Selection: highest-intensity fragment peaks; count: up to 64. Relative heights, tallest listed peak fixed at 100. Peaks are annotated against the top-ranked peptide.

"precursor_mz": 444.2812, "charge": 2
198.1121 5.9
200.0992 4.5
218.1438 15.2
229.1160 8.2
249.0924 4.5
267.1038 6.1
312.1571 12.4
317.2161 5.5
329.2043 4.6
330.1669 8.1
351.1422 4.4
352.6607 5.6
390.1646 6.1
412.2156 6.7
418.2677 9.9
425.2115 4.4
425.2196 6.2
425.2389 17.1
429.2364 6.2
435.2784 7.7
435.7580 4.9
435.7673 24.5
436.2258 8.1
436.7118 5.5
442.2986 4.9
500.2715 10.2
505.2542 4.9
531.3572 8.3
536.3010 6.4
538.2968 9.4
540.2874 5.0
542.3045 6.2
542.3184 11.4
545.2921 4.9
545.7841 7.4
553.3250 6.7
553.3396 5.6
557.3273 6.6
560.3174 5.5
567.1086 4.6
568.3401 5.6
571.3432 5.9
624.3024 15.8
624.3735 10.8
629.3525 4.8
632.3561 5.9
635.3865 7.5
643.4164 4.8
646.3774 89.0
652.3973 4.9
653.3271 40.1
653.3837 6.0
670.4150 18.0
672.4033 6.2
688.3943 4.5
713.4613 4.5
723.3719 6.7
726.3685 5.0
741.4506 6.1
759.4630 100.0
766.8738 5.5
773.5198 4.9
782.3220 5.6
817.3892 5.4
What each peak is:
317.2161: y3
418.2677: y4
531.3572: y5
646.3774: y6
759.4630: y7
571.3432: b5
670.4150: b6
741.4506: b7
629.3525: y6-NH3
553.3396: b5-H2O
652.3973: b6-H2O
653.3837: b6-NH3
713.4613: a7
435.2784: p-H2O 2+
435.7673: p-NH3 2+
312.1571: internal DIT-H2O
330.1669: internal DIT
429.2364: internal DITV
Best match: KLDITVAK
Match confidence: almost certain
Mods: none
Elemental formula: C40H74N10O12
Monoisotopic mass: 886.5488 Da
Precursor error: -1.0 ppm
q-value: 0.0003
Protein: Large ribosomal subunit protein uL15 (rpl15, A0ABY6HUT0)
Observed mass: 886.548 Da

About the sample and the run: Origin (species): Candidatus Lokiarchaeum ossiferum. Recorded for this sample: material: formaldehyde-crosslinked cell lysate; treatment: IgG beads (control); extract: immunoprecipitation, on-bead digest. Digestion of the proteins employed trypsin. Which instrument? timsTOF HT.